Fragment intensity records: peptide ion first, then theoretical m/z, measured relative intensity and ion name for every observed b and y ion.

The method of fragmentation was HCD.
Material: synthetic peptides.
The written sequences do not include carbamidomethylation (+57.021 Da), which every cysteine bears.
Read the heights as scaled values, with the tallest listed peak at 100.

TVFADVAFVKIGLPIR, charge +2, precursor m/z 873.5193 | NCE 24
175.119/19 "y1", 201.123/19 "b2", 348.192/7 "b3", 385.256/33 "y3"
419.229/5 "b4", 498.340/15 "y4", 534.256/22 "b5", 555.361/39 "y5"
606.895/17 "y11(2+)", 633.324/18 "b6", 668.445/27 "y6", 699.927/24 "y13(2+)"
704.361/17 "b7", 773.461/100 "y14(2+)", 796.540/43 "y7", 851.430/32 "b8"
895.609/32 "y8", 950.498/6 "b9", 1042.677/45 "y9", 1113.714/72 "y10"
1191.677/31 "b11", 1212.783/24 "y11", 1327.810/7 "y12"

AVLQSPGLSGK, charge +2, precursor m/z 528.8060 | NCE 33
147.113/3 "y1", 171.113/48 "b2", 204.134/6 "y2", 279.666/5 "y6(2+)"
284.197/10 "b3", 291.166/26 "y3", 387.211/2 "y8(2+)", 404.250/6 "y4"
443.753/3 "y9(2+)", 461.272/10 "y5", 499.287/1 "b5", 558.325/86 "y6"
596.340/2 "b6", 645.357/100 "y7", 773.415/27 "y8", 886.499/42 "y9"

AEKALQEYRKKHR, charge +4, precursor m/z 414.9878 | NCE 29
156.593/3 "y2(2+)", 175.119/35 "y1", 201.087/22 "b2", 296.516/14 "y6(3+)"
312.178/11 "y2", 329.182/8 "b3", 362.738/5 "y5(2+)", 382.216/11 "y8(3+)"
400.219/16 "b4", 419.911/11 "y9(3+)", 440.273/11 "y3", 443.590/22 "y10(3+)"
444.270/49 "y6(2+)", 486.288/100 "y11(3+)", 494.944/5 "b12(3+)", 508.791/89 "y7(2+)"
513.303/8 "b5", 529.302/38 "y12(3+)", 572.820/70 "y8(2+)", 629.362/35 "y9(2+)"
664.881/76 "y10(2+)"

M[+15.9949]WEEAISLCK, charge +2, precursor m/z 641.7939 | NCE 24
147.113/10 "y1", 307.143/26 "y2", 334.122/59 "b2", 420.228/10 "y3"
463.165/35 "b3", 507.260/68 "y4", 568.276/2 "y9(2+)", 592.207/14 "b4"
620.344/30 "y5", 663.244/20 "b5", 691.381/35 "y6", 776.328/20 "b6"
820.423/63 "y7", 863.360/6 "b7", 949.466/100 "y8", 976.444/3 "b8"
1135.545/15 "y9"

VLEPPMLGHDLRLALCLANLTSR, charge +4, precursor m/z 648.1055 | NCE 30
175.119/1 "y1", 213.160/27 "b2", 342.202/5 "b3", 363.199/4 "y3"
476.283/2 "y4", 590.326/9 "y5", 641.691/2 "y17(3+)", 661.363/5 "y6"
694.396/1 "y12(2+)", 717.722/16 "y19(3+)", 750.073/100 "y20(3+)", 750.938/20 "y13(2+)"
774.447/2 "y7", 780.432/1 "b7", 793.087/4 "y21(3+)", 808.451/2 "y14(2+)"
876.981/4 "y15(2+)", 905.491/16 "y16(2+)", 908.484/1 "b16(2+)", 934.477/2 "y8"
962.033/6 "y17(2+)", 1027.553/4 "y18(2+)", 1047.562/2 "y9", 1076.080/12 "y19(2+)"
1124.606/2 "y20(2+)"

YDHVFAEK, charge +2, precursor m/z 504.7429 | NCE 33
147.113/86 "y1", 258.116/2 "b4(2+)", 276.155/23 "y2", 279.098/12 "b2"
347.193/31 "y3", 365.698/100 "y6(2+)", 416.156/98 "b3", 423.211/45 "y7(2+)"
494.261/80 "y4", 515.225/36 "b4", 593.329/63 "y5", 662.293/22 "b5"
730.388/39 "y6", 733.330/24 "b6", 845.415/30 "y7", 862.373/10 "b7"

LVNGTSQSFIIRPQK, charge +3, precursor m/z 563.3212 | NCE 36
147.113/29 "y1", 213.160/47 "b2", 372.224/34 "y3", 528.325/57 "y4"
558.830/10 "y9(2+)", 602.346/17 "y10(2+)", 641.409/78 "y5", 652.870/9 "y11(2+)"
681.380/12 "y12(2+)", 738.402/19 "y13(2+)", 754.493/70 "y6", 901.562/65 "y7"
988.594/100 "y8", 1116.652/30 "y9", 1203.684/48 "y10"

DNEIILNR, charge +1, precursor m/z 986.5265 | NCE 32
175.119/36 "y1", 230.077/12 "b2", 359.120/61 "b3", 402.246/7 "y3"
472.204/64 "b4", 585.288/20 "b5", 628.414/30 "y5", 871.500/100 "y7"

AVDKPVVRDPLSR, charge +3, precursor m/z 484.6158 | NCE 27
171.113/13 "b2", 175.119/2 "y1", 286.140/4 "b3", 471.280/1 "y8(2+)"
472.288/22 "y4", 490.780/13 "b9(2+)", 511.287/2 "b5", 519.806/60 "y9(2+)"
583.854/27 "y10(2+)", 641.367/100 "y11(2+)", 690.902/4 "y12(2+)"

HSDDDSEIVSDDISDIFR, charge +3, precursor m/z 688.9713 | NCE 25
175.119/5 "y1", 322.187/9 "y2", 393.630/5 "b7(2+)", 435.271/7 "y3"
450.173/27 "b8(2+)", 499.707/22 "b9(2+)", 543.223/7 "b10(2+)", 550.298/16 "y4"
570.179/2 "b5", 583.788/4 "y10(2+)", 637.330/61 "y5", 640.330/3 "y11(2+)"
657.211/2 "b6", 658.250/2 "b12(2+)", 714.792/1 "b13(2+)", 750.414/20 "y6"
786.254/86 "b7", 865.441/25 "y7", 899.338/100 "b8", 980.468/29 "y8"
998.406/26 "b9", 1067.500/94 "y9", 1166.569/26 "y10", 1315.492/19 "b12"

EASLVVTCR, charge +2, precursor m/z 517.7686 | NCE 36
175.119/17 "y1", 201.087/10 "b2", 288.119/10 "b3", 335.150/6 "y2"
401.203/2 "b4", 436.197/37 "y3", 535.266/100 "y4", 634.334/84 "y5"
747.418/18 "y6", 834.450/32 "y7", 905.487/3 "y8"

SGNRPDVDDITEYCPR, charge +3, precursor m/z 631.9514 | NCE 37
145.061/5 "b2", 175.119/14 "y1", 272.172/23 "y2", 298.136/3 "y4(2+)"
314.146/4 "b6(2+)", 363.680/4 "b7(2+)", 415.205/14 "b4", 421.194/4 "b8(2+)"
432.202/15 "y3", 478.707/7 "b9(2+)", 595.266/61 "y4", 627.284/32 "b6"
724.308/42 "y5", 726.353/10 "b7", 825.356/68 "y6", 841.380/22 "b8"
938.440/7 "y7", 956.407/100 "b9", 1053.467/3 "y8", 1069.491/5 "b10"
1299.581/3 "b12"

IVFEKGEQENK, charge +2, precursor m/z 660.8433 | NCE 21
147.113/2 "y1", 213.160/28 "b2", 261.156/19 "y2", 489.271/14 "b4"
518.257/5 "y4", 554.767/100 "y9(2+)", 604.301/14 "y10(2+)", 617.366/5 "b5"
704.321/35 "y6", 803.430/6 "b7", 832.416/19 "y7", 961.458/15 "y8"
1060.531/17 "b9", 1108.527/28 "y9", 1174.574/5 "b10"